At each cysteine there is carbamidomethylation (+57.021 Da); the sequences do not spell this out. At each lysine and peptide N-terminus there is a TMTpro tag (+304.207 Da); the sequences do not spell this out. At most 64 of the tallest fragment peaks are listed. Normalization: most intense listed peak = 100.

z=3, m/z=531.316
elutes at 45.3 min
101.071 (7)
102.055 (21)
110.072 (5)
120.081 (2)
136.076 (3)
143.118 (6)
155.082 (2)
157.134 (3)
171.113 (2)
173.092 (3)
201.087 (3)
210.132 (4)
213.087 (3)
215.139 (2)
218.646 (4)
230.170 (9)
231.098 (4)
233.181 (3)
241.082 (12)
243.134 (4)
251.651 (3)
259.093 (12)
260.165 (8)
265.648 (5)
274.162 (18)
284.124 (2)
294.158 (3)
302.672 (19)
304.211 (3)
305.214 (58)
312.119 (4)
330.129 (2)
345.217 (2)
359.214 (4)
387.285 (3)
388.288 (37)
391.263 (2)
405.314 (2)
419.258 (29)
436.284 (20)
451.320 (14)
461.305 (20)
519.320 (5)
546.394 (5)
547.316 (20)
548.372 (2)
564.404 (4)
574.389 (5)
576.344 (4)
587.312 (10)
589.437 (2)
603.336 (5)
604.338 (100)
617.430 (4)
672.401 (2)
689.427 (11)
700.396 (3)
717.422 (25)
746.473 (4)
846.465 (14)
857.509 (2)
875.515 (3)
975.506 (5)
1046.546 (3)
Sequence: unassigned
Observed mass: 1590.926 Da

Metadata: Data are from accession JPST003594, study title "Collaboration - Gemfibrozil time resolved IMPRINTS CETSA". The sample analysed here came from Homo sapiens. Experimental condition: strain: PC3; fraction: 7. The digest was prepared with trypsin. Precursors were fragmented using HCD; instrument: Q Exactive.